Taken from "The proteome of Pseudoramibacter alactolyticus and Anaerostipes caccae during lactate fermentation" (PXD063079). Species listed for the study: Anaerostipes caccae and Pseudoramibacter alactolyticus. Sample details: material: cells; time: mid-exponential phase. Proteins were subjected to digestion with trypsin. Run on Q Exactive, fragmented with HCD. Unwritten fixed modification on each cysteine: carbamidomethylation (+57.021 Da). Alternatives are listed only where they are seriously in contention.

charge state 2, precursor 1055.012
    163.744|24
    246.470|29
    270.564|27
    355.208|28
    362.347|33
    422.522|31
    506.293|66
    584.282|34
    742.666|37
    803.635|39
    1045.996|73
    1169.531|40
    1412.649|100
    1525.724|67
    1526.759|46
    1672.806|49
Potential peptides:
1) EGIHFISGVEVDCTFKDR (60%)
2) anything else (40%)
Neutral mass: 2108.009 Da
Identified fragments: y9 (1169.531), y12 (1412.649), y13 (1525.724), y14 (1672.806), b5 (584.282), precursor-H2O++ (1045.996)